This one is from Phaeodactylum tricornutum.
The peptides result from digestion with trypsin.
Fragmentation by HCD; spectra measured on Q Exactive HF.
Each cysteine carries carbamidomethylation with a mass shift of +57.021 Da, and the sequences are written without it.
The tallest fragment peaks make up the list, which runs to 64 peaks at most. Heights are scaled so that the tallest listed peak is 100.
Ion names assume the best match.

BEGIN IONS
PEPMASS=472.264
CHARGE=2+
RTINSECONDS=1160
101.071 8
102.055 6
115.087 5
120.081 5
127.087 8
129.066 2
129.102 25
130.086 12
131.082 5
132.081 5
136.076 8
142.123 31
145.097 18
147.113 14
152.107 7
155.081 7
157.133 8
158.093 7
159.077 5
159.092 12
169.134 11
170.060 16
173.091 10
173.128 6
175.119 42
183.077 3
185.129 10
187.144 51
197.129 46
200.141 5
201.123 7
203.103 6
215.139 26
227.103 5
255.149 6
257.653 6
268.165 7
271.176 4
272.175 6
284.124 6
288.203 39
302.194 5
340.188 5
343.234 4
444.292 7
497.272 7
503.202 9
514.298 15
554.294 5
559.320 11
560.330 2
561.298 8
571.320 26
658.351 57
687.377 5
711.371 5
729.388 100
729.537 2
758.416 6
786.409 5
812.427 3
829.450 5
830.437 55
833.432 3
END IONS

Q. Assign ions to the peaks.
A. 175.12 y1 +R, 288.20 y2 +L, 514.30 y4 +PE, 257.65 y4^2, 571.32 y5 +G, 658.35 y6 +S, 729.39 y7 +A, 830.44 y8 +T, 215.14 b2 +IT, 158.09 y1-17, 271.18 y2-17, 497.27 y4-17, 554.29 y5-17, 812.43 y8-18, 197.13 b2-18, 268.17 b3-18, 187.14 a2, 127.09 internal-GP-28, 131.08 internal-AS-28, 145.10 internal-TA-28, 155.08 internal-GP, 159.08 internal-AS, 173.09 internal-TA, 227.10 internal-PE, 284.12 internal-GPE, 340.19 internal-PEL, 102.06 Imm-E

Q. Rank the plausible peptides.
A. {"ITASGPELR": 0.99}

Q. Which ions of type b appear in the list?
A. b2.